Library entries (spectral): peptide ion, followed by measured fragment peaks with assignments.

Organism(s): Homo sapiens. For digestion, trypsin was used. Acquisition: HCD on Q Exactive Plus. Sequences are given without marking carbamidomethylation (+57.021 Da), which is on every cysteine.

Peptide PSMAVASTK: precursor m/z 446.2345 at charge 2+
m/z 103.04 (132),
m/z 104.05 (310) = Imm-M,
m/z 116.07 (69),
m/z 129.10 (662) = y1-H2O,
m/z 130.07 (49),
m/z 130.09 (463) = y1-NH3,
m/z 133.09 (64),
m/z 139.09 (75),
m/z 143.08 (302),
m/z 143.12 (259) = internal AV-CO,
m/z 147.11 (639) = y1,
m/z 149.04 (53),
m/z 157.10 (983) = a2,
m/z 159.08 (63) = internal AS,
m/z 161.09 (62) = internal ST-CO,
m/z 167.06 (121),
m/z 167.08 (470) = b2-H2O,
m/z 171.08 (78) = internal ST-H2O,
m/z 171.11 (424) = internal AV,
m/z 175.09 (163) = internal MA-CO,
m/z 185.09 (588) = b2,
m/z 187.11 (55),
m/z 189.09 (50) = internal ST,
m/z 191.08 (351) = internal SM-CO,
m/z 201.07 (66) = internal SM-H2O,
m/z 203.08 (381) = internal MA,
m/z 212.14 (76),
m/z 213.12 (53),
m/z 219.08 (819) = internal SM,
m/z 230.15 (205) = y2-H2O,
m/z 240.13 (101) = internal VAS-H2O,
m/z 242.11 (106),
m/z 242.15 (138) = internal AVA,
m/z 245.10 (54),
m/z 248.16 (507) = y2,
m/z 258.14 (120) = internal VAS,
m/z 272.11 (164) = internal SMA-H2O,
m/z 282.14 (159),
m/z 290.12 (999) = internal SMA,
m/z 298.12 (188) = b3-H2O,
m/z 300.10 (51),
m/z 300.15 (67),
m/z 302.15 (207) = internal MAV,
m/z 311.17 (78),
m/z 316.13 (226) = b3,
m/z 317.18 (72) = y3-H2O,
m/z 335.19 (492) = y3,
m/z 344.00 (46),
m/z 359.03 (135),
m/z 359.17 (55) = a4,
m/z 360.03 (362),
m/z 361.03 (104),
m/z 361.15 (92),
m/z 361.19 (106),
m/z 371.17 (96),
m/z 387.17 (144) = b4,
m/z 388.22 (146) = y4-H2O,
m/z 389.18 (106) = internal SMAV,
m/z 406.23 (432) = y4,
m/z 460.22 (47),
m/z 505.30 (120) = y5,
m/z 576.34 (124) = y6,
m/z 707.37 (60) = y7,
m/z 794.41 (88) = y8
Probability correct: 99%

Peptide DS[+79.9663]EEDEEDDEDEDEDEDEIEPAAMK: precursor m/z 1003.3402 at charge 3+
m/z 102.06 (278) = Imm-E,
m/z 104.05 (51) = Imm-M,
m/z 129.10 (378) = y1-H2O,
m/z 130.05 (69),
m/z 130.09 (79) = y1-NH3,
m/z 141.10 (53) = internal PA-CO,
m/z 147.11 (230) = y1,
m/z 169.10 (173) = internal PA,
m/z 181.06 (75),
m/z 185.06 (122) = b2-H3PO4,
m/z 199.07 (118),
m/z 217.08 (176) = internal ED-CO,
m/z 226.12 (100),
m/z 227.07 (249) = internal ED-H2O,
m/z 240.13 (305) = internal PAA,
m/z 241.08 (87) = internal EE-H2O,
m/z 243.13 (54) = internal EI,
m/z 245.08 (667) = internal ED,
m/z 252.13 (61),
m/z 259.09 (74) = internal EE,
m/z 275.21 (92),
m/z 278.15 (245) = y2,
m/z 286.10 (87),
m/z 314.10 (209) = b3-H3PO4,
m/z 323.17 (54),
m/z 328.11 (50),
m/z 331.18 (68) = y3-H2O,
m/z 338.10 (90),
m/z 342.09 (135) = internal EDD-H2O,
m/z 343.18 (58),
m/z 349.19 (209) = y3,
m/z 351.16 (90),
m/z 354.21 (53),
m/z 356.11 (197) = internal EED-H2O,
m/z 360.10 (280) = internal EDD,
m/z 371.17 (83) = internal PAAM,
m/z 374.12 (119) = internal EED,
m/z 420.22 (58) = y4,
m/z 425.13 (96),
m/z 443.14 (258) = b4-H3PO4,
m/z 453.12 (108),
m/z 471.14 (183),
m/z 489.14 (160) = internal DEED,
m/z 500.32 (331),
m/z 517.28 (999) = y5,
m/z 540.16 (63),
m/z 558.17 (230) = b5-H3PO4,
m/z 568.15 (65),
m/z 586.16 (105),
m/z 600.18 (75),
m/z 604.17 (114),
m/z 613.40 (57),
m/z 628.31 (217) = y6-H2O,
m/z 646.32 (307) = y6,
m/z 669.20 (107),
m/z 687.21 (174) = b6-H3PO4,
m/z 715.20 (60),
m/z 733.22 (72),
m/z 759.40 (200) = y7,
m/z 816.25 (119) = b7-H3PO4,
m/z 888.45 (97) = y8,
m/z 931.28 (70) = b8-H3PO4,
m/z 1132.52 (51) = y10,
m/z 1247.54 (66) = y11
Probability correct: 99%